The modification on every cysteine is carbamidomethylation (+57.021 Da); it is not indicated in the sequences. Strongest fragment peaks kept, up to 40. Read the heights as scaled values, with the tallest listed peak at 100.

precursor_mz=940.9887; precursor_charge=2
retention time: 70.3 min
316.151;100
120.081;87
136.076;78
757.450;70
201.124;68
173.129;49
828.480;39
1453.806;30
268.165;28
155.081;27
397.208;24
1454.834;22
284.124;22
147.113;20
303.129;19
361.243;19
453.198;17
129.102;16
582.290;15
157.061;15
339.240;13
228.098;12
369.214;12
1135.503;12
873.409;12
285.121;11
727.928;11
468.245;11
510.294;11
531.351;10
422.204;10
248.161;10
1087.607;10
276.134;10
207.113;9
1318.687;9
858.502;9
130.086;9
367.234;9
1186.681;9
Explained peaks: imm F 120.081; y1-H2O+ 129.102; y1-NH3+ 130.086; y1+ 147.113; b2-H2O+ 157.061; b3-H2O+ 228.098; y2+ 248.161; internal AGF 276.134; internal PEG 284.124; b4-H2O+ 285.121; b4+ 303.129; y3+ 361.243; internal PEGI 397.208; internal PEGII 510.294; y5+ 531.351; y7+ 757.450; y8+ 828.480; y12+ 1318.687
Leading candidate: SSAGFIDDFLAPEGIITK (90%)
Mods: none
Mass error: +3.2 ppm
Source protein: Chromosome partition protein Smc (smc, S5ZNC9)

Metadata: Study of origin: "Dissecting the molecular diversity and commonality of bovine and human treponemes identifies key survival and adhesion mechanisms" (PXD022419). Sample conditions: organism: Treponema pedis; material: cell pellet. The protease used was trypsin. Instrument | Q Exactive.